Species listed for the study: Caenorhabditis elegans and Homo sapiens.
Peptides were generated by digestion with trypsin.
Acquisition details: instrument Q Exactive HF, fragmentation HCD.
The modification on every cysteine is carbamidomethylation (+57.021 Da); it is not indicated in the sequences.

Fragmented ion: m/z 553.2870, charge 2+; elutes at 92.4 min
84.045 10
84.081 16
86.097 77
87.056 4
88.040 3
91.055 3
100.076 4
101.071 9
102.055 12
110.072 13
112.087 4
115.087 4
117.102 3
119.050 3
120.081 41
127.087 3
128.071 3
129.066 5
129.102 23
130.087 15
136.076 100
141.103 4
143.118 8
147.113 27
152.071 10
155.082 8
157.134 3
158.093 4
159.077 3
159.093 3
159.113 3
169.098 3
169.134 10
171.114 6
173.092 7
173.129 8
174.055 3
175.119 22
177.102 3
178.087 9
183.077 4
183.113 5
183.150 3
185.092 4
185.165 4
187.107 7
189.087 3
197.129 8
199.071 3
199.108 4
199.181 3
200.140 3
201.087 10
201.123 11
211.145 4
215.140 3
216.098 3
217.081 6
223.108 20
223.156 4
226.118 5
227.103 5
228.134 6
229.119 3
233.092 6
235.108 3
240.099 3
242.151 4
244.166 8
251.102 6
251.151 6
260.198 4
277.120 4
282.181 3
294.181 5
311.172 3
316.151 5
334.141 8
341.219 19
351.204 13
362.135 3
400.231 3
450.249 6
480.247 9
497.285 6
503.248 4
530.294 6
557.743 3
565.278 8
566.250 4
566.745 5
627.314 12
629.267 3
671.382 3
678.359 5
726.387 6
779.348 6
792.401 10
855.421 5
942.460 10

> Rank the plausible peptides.
EAINIDQFR (confidence 99%)

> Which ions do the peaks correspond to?
86.097 → L/I immonium
120.081 → F immonium
175.119 → y1
341.219 → internal-INI
102.055 → a1
792.401 → y6
84.045 → E-H2O immonium
201.087 → b2
101.071 → Q immonium
480.247 → y8-NH3 2+
565.278 → y4
173.092 → a2
450.249 → y3
678.359 → y5
158.093 → y1-NH3
183.077 → b2-H2O
112.087 → R-NH3 immonium
87.056 → N immonium
88.040 → D immonium
Likely interfering peptide: YSEVFEGFK/2 at m/z 553.27, with y1 147.113, b2 251.102, y2 294.181, y3 351.204, y5 627.314, y6 726.387, y7 855.421, y8 942.460